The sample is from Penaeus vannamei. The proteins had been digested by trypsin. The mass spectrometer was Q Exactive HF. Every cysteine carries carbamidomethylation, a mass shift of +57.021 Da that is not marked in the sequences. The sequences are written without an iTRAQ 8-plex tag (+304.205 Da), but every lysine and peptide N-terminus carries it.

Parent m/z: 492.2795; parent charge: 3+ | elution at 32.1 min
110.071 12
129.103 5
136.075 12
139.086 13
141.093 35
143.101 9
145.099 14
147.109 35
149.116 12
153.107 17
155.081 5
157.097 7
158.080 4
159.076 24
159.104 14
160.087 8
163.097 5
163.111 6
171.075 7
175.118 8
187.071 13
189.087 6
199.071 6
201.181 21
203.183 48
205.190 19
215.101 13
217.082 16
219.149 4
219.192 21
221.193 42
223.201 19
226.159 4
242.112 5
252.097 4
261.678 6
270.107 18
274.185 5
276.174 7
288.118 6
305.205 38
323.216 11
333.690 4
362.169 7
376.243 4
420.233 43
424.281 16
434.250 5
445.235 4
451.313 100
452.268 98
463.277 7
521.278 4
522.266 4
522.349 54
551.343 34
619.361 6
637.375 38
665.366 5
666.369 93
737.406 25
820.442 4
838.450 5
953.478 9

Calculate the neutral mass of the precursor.
Neutral mass = 3 × (m/z − 1.00728) = 1473.817 Da.

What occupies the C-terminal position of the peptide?
Lysine, written K.

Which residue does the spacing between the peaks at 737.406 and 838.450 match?
The observed gap, 101.044, agrees with the residue mass of threonine (T), 101.048.

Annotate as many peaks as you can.
226.159 is y1++; 261.678 is y2++; 270.107 is internal DAT-H2O; 288.118 is internal DAT; 424.281 is a1; 451.313 is y1; 522.349 is y2; 551.343 is b2; 619.361 is y3-H2O; 637.375 is y3; 666.369 is b3; 737.406 is b4; 820.442 is b5-H2O; 838.450 is b5; 953.478 is b6

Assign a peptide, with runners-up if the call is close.
FVDATDAK
Probability correct: 99%

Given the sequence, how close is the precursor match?
The m/z calculates to 492.2836, so the error is -8.3 ppm.